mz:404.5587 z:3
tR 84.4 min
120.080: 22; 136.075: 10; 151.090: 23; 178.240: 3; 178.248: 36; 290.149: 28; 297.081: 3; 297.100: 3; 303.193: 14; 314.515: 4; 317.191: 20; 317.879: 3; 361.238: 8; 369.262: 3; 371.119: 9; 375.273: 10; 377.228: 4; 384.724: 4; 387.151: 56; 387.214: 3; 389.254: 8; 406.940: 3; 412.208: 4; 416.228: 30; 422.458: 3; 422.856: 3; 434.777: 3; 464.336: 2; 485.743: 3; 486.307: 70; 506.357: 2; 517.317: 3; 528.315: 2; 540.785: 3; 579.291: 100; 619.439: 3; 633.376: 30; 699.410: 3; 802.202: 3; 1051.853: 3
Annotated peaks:
y4 579.291
b4 486.307
y3 416.228
b5 633.376
y4^2 290.149
F immonium 120.080
b5^2 317.191
Y immonium 136.075
b3 389.254
y6^2 412.208
b8^2 540.785
y7^2 485.743
Best match: KLFPFYFHI (confidence 0.99)
Chemical formula: C65H86N12O11; Theoretical neutral mass: 1210.6539 Da; Mass error: +0.3 ppm; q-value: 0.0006; Protein match: Transmembrane protein 205 (TMEM205, Q6UW68); Protein's organism: Homo sapiens; Measured neutral mass: 1210.654 Da

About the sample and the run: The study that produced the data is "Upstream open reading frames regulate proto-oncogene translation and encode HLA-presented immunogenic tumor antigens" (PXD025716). Sampled organism(s): Homo sapiens. Conditions of this sample: material: CD34-enriched hematopoietic progenitor cells from mobilized blood; clinical group: benign (no hematological malignancy); extract: HLA class I peptides (W6/32 immunoaffinity); method: nano-LC-MS/MS, Orbitrap Fusion Lumos, CID, positive. Measurement was carried out with no protease digestion. Fragmentation mode: CID.